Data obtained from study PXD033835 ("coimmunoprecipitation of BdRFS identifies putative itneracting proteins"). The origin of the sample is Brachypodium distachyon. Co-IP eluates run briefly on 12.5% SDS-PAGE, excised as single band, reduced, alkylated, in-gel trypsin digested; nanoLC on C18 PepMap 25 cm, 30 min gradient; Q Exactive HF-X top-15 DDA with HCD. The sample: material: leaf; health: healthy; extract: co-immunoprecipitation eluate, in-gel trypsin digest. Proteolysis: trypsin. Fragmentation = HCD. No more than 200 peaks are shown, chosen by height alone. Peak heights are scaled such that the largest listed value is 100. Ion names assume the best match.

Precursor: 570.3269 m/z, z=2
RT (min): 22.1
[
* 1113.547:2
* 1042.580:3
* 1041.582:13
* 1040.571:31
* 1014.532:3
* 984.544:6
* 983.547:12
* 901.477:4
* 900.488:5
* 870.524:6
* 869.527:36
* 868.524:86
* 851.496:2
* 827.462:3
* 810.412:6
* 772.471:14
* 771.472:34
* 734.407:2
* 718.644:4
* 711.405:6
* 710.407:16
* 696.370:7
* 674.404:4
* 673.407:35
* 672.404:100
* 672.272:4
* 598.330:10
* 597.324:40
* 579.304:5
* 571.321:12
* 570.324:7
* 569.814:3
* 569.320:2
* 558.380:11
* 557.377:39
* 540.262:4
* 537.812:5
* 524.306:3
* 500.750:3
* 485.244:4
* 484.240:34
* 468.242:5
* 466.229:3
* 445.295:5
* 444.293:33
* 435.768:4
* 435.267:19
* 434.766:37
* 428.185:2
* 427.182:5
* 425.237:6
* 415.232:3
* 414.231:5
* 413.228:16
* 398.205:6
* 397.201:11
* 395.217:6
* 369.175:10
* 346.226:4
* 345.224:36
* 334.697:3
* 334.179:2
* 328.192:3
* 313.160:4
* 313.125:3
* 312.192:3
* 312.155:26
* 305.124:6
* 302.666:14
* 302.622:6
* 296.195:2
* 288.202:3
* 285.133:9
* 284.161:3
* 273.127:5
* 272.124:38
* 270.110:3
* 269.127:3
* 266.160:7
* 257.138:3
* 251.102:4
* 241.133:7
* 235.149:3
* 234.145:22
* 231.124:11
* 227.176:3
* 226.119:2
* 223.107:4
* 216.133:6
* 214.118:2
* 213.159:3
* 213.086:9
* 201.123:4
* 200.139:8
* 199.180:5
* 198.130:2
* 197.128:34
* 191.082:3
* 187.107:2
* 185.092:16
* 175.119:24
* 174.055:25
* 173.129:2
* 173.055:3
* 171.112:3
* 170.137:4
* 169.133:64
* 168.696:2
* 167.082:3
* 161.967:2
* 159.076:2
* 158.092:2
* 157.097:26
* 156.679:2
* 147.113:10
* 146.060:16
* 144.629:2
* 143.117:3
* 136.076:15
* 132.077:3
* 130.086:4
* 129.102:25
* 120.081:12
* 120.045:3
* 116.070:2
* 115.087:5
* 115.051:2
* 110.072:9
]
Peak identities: [(175.119, "y(1) +R"), (288.202, "y(2) +I"), (345.224, "y(3) +G"), (444.293, "y(4) +V"), (557.377, "y(5) +L"), (672.404, "y(6) +D"), (771.472, "y(7) +V"), (868.524, "y(8) +P"), (434.766, "y(8)^2+"), (983.547, "y(9) +D"), (1040.571, "y(10) +G"), (157.097, "b(2) +VG"), (272.124, "b(3) +D"), (369.175, "b(4) +P"), (468.242, "b(5) +V"), (158.092, "y(1)-NH3"), (851.496, "y(8)-NH3"), (129.102, "a(2)"), (570.324, "precursor^2+"), (143.117, "int GI-CO"), (169.133, "int PV-CO"), (171.112, "int GI"), (173.055, "int GD"), (185.092, "int DP-CO"), (197.128, "int PV"), (213.086, "int DP"), (213.159, "int LV"), (270.110, "int GDP"), (312.155, "int DPV"), (425.237, "int PVDL"), (427.182, "int DPVD"), (524.306, "int PVDLV"), (170.137, "int PV-CO isotope"), (198.130, "int PV isotope"), (273.127, "b(3) isotope"), (313.160, "int DPV isotope"), (346.226, "y(3) isotope"), (428.185, "int DPVD isotope"), (435.267, "y(8)^2+ isotope"), (435.768, "y(8)^2+ 2nd isotope"), (445.295, "y(4) isotope"), (558.380, "y(5) isotope"), (673.407, "y(6) isotope"), (772.471, "y(7) isotope"), (869.527, "y(8) isotope"), (870.524, "y(8) 2nd isotope"), (984.544, "y(9) isotope"), (1041.582, "y(10) isotope"), (1042.580, "y(10) 2nd isotope")]
Possible identities:
1. VGDPVDLVGIR, very high, 99%
Modified residues: none | Chemical formula: C50H86N14O16 | Precursor error: +4.1 ppm | Matched intensity: 64% | Bond coverage: 10 of 10 | Source protein: Elongation factor Tu (LOC100830133, I1IB68) | Species: Brachypodium distachyon | Precursor neutral mass: 1138.639 Da | Stretches of unproven order: none